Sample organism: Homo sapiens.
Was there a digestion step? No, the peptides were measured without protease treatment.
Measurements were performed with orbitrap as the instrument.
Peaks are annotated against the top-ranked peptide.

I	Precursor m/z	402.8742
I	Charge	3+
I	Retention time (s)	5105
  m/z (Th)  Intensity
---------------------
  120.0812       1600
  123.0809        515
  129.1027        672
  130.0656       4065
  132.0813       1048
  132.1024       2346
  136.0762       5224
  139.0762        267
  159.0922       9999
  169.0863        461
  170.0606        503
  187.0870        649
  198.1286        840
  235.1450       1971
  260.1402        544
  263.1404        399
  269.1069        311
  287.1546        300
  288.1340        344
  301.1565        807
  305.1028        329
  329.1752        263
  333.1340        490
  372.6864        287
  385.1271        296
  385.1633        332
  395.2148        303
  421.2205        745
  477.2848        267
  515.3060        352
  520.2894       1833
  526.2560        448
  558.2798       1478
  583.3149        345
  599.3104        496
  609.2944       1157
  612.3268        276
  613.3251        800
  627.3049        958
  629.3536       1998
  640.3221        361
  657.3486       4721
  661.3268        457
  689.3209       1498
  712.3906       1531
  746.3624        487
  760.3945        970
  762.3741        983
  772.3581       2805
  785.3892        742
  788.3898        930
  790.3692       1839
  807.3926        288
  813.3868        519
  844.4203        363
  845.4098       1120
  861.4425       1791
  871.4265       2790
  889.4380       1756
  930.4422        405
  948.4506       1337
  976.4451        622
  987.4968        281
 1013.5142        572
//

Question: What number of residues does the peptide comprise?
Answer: 9 residues long.

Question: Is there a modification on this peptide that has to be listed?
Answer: Modifications to report: none.

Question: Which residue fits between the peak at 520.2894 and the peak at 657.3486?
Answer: The distance between the peaks is 137.0592, which fits the residue mass of histidine (H), 137.0589.

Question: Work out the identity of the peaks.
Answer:
| m/z | ion |
|---|---|
| 132.10 | y1 |
| 263.14 | b2 |
| 520.29 | b4 |
| 657.35 | b5 |
| 329.18 | b5++ |
| 788.39 | b6 |
| 889.44 | b7 |
| 640.32 | b5-NH3 |
| 871.43 | b7-H2O |
| 235.15 | a2 |
| 629.35 | a5 |
| 760.39 | a6 |
| 861.44 | a7 |
| 260.14 | internal TW-CO |
| 269.11 | internal HM |
| 288.13 | internal TW |
| 395.21 | internal TRH |
| 421.22 | internal YTR |
| 526.26 | internal TRHM |
| 558.28 | internal YTRH |
| 136.08 | imm(Y) |
| 159.09 | imm(W) |

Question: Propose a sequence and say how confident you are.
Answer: VYTRHMTWI (secure, 99%)

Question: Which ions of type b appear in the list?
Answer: b2, b4, b5, b6 and b7.

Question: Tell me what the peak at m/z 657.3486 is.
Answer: The peak at m/z 657.3486 is assigned to b5, which represents the first 5 residues (VYTRH), charge 1+.

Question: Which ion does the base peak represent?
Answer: It is imm(W) at m/z 159.0922: the immonium ion of tryptophan.

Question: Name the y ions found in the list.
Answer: y1.